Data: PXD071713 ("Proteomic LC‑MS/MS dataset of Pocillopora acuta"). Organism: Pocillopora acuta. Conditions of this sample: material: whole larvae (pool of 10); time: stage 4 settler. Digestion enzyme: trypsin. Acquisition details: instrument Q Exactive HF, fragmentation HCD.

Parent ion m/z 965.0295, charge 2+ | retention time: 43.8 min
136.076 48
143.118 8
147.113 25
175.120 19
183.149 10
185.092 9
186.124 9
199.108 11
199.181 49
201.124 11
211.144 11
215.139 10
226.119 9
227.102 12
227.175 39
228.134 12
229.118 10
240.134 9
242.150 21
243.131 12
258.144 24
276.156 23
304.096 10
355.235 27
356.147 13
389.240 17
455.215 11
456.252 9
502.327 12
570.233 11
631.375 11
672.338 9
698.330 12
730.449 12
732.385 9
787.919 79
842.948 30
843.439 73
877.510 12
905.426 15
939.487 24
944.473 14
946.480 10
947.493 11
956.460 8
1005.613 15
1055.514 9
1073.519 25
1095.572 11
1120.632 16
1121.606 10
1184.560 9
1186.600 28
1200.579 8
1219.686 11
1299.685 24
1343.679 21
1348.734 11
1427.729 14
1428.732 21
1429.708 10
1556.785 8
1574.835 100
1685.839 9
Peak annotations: 147.113 = y1; 276.156 = y2; 389.240 = y3; 502.327 = y4; 631.375 = y5; 877.510 = y7; 1005.613 = y8; 1120.632 = y9; 1219.686 = y10; 1348.734 = y11; 1574.835 = y13; 787.919 = y13^2+; 227.175 = b2; 355.235 = b3; 1427.729 = b12; 258.144 = y2-H2O; 1685.839 = y14-NH3; 842.948 = y14-H2O^2+; 843.439 = y14-NH3^2+; 199.181 = a2; 199.108 = internal PE-CO; 201.124 = internal EV-CO; 226.119 = internal QP; 227.102 = internal PE; 229.118 = internal EV; 242.150 = internal LQ; 356.147 = internal PEE; 455.215 = internal PEEV; 1428.732 = b12 iso1
Top hit: ILQPEEVDKFVEIIEK
P(correct): 99%
Intensity explained: 60%; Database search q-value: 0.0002; Source protein: Proteasome subunit alpha type (pdam_00017380, A0A3M6UKC8); Location: 222-237; Precursor neutral mass: 1928.044 Da; Order taken from the database: P4-E5, F10-V11